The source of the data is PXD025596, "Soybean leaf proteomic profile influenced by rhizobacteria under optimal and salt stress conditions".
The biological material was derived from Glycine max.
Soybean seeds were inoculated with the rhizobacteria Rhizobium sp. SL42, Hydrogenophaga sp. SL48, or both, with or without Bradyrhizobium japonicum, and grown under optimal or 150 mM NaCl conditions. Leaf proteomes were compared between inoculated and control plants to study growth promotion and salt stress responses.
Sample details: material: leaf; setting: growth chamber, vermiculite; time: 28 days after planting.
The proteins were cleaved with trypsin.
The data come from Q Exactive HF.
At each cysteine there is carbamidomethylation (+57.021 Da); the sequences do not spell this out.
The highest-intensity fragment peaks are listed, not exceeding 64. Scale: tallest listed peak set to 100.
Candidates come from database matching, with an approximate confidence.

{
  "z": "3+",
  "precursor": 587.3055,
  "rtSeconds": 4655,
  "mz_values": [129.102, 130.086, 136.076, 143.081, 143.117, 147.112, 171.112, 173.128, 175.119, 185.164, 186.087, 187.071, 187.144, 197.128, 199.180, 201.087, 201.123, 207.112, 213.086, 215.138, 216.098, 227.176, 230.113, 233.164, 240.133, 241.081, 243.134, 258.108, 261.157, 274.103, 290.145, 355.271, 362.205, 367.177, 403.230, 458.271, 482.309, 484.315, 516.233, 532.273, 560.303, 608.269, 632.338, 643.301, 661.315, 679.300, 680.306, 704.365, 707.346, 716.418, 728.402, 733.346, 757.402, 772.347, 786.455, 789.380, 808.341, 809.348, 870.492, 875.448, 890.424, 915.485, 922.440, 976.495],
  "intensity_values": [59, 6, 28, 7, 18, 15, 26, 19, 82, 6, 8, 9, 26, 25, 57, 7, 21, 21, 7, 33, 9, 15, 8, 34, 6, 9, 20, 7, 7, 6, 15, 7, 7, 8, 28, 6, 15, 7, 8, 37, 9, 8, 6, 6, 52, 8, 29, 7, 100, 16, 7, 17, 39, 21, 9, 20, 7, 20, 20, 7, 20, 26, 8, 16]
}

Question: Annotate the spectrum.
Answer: {"175.119": "y1 +R", "290.145": "y2 +D", "403.230": "y3 +I", "532.273": "y4 +E", "661.315": "y5 +E", "789.380": "y6 +Q", "890.424": "y7 +T", "355.271": "b3 +KLL", "484.315": "b4 +E", "757.402": "b7 +SGE", "870.492": "b8 +L", "643.301": "y5-H2O", "772.347": "y6-NH3", "274.103": "int(ESG)"}

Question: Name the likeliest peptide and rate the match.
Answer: {"KLLESGELTQEEIDR": 0.99}

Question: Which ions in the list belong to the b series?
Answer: b3, b4, b7 and b8.